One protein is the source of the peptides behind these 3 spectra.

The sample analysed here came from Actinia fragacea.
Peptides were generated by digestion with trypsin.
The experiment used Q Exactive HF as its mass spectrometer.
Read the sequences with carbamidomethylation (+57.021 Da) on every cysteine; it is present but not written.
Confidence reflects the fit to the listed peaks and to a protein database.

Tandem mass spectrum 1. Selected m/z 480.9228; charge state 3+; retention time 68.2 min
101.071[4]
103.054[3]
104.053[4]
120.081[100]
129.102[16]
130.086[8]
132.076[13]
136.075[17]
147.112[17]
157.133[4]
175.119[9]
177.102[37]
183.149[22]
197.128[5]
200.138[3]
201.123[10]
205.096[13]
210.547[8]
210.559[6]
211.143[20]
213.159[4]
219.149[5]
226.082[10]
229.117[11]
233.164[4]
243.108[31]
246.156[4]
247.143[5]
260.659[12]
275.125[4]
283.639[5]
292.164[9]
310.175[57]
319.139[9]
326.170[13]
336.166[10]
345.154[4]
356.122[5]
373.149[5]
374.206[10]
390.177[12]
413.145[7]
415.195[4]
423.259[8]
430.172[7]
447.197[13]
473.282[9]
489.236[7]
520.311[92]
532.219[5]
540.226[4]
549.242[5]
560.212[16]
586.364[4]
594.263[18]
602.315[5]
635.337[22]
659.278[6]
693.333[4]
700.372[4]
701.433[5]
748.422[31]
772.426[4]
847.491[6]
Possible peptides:
- GFNQFVLDPIYK, very strong, 99%
Ion assignments:
imm. Q: 101.071
imm. F: 120.081
y1-18: 129.102
y1-17: 130.086
imm. Y: 136.075
y1: 147.112
a2: 177.102
internal-PI-28: 183.149
internal-LD-28: 201.123
b2: 205.096
internal-PI: 211.143
internal-VL: 213.159
internal-FV-28: 219.149
internal-LD: 229.117
internal-NQ: 243.108
internal-FV: 247.143
y4^2+: 260.659
y2-18: 292.164
y2: 310.175
b3: 319.139
internal-LDP: 326.170
internal-PIY: 374.206
internal-FNQ: 390.177
y3: 423.259
b4-17: 430.172
b4: 447.197
internal-DPIY: 489.236
y4: 520.311
b5: 594.263
y5: 635.337
b6: 693.333
y6: 748.422
y7: 847.491

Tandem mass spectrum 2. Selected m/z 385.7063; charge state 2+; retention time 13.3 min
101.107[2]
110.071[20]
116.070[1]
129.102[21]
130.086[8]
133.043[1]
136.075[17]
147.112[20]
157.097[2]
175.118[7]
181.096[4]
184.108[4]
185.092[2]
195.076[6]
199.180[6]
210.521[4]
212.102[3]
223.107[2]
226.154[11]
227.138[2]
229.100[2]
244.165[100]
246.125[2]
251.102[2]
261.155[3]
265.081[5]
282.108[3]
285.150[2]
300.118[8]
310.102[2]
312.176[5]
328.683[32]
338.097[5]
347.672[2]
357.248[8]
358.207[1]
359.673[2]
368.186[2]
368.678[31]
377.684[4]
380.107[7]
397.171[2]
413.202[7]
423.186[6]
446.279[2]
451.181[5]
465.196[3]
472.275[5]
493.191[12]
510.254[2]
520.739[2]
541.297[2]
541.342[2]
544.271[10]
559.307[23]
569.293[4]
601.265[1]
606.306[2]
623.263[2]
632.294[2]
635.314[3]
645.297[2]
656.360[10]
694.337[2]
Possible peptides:
- NPSDLPK, very strong, 99%
Ion assignments:
imm. K: 101.107
y1-18: 129.102
y1-17: 130.086
y1: 147.112
internal-PS-28: 157.097
a2: 184.108
internal-PS: 185.092
b2-17: 195.076
b2: 212.102
y2-18: 226.154
y2-17: 227.138
y2: 244.165
b3-17: 282.108
internal-PSD: 300.118
y6^2+: 328.683
y3: 357.248
internal-PSDL: 413.202
y4: 472.275
internal-PSDLP: 510.254
y5-18: 541.297
y5: 559.307
y6: 656.360

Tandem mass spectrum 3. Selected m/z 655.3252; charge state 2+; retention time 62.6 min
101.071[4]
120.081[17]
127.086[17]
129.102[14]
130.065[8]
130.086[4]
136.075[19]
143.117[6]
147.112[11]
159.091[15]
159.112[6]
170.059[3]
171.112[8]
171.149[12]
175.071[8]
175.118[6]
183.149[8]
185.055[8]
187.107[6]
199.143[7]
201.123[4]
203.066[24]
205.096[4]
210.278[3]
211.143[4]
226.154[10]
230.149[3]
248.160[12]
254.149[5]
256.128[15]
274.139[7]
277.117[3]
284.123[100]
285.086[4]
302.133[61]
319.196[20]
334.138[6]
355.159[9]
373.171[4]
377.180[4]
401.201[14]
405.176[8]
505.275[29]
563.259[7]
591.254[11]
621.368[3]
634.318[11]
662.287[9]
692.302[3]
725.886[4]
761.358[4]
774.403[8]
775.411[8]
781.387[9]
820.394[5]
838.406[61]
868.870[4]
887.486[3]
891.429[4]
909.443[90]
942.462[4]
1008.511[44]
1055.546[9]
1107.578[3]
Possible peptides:
- DSVVAGFEWATK, very strong, 99%
Ion assignments:
imm. F: 120.081
y1-18: 129.102
y1-17: 130.086
internal-VA-28: 143.117
y1: 147.112
imm. W: 159.091
internal-SV-28: 159.112
internal-VA: 171.112
internal-VV-28: 171.149
a2: 175.071
b2-18: 185.055
internal-SV: 187.107
internal-VV: 199.143
b2: 203.066
internal-GF: 205.096
y2-18: 230.149
y2: 248.160
a3: 274.139
internal-FE: 277.117
b3-18: 284.123
b3: 302.133
y3: 319.196
internal-GFE: 334.138
b4: 401.201
internal-AGFE: 405.176
y4: 505.275
y5: 634.318
y6: 781.387
y7-18: 820.394
y7: 838.406
y8-18: 891.429
y8: 909.443
y9: 1008.511
y10: 1107.578

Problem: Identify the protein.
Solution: Translation elongation factor 2-like (LOC116294198, A0A6P8HY58, Actinia tenebrosa).

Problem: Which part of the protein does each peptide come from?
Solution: GFNQFVLDPIYK (271-282), NPSDLPK (496-502), DSVVAGFEWATK (660-671).

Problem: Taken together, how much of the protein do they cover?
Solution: Residue count: 31 covered of 841 total (4%).